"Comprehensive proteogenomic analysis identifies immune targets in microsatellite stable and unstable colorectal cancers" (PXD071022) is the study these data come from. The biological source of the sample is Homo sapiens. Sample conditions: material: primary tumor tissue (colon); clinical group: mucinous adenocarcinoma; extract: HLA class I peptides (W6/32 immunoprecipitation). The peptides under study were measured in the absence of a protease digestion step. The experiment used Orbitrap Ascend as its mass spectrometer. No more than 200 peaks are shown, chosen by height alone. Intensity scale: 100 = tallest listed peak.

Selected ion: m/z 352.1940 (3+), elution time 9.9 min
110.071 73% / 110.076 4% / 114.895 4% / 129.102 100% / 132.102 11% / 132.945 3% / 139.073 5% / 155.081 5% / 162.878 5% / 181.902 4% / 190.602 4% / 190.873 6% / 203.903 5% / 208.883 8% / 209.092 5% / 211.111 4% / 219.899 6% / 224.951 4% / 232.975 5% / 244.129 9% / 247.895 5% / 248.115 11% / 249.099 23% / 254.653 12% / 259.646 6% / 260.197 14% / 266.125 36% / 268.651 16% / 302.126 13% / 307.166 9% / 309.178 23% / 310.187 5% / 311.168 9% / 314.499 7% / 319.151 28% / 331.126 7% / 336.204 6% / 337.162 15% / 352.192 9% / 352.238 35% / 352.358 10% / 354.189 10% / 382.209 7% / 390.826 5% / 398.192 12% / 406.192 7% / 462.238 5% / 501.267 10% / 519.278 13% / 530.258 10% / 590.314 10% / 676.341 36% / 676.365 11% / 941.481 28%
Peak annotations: y1+ +L 132.102, y2+ +K 260.197, y5+ +GSD 519.278, y6+ +A 590.314, b2+ +HQ 266.125, b3+ +A 337.162, b5++ +KA 268.651, b8++ +GSD 398.192, b9++ +K 462.238, y5-H2O+ 501.267, b2-H2O+ 248.115, b2-NH3+ 249.099, b3-H2O+ 319.151, b5-H2O++ 259.646, precursor+++ 352.192, internal-DK 244.129, internal-AGSD 331.126, immonium H 110.071
Sequence: HQAKAGSDKL
Estimated probability: 0.99
Chemical formula: C44H75N15O15; Explained intensity: 42%; Bond coverage: 6 of 9; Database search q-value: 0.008; Species: Homo sapiens; Precursor neutral mass: 1053.560 Da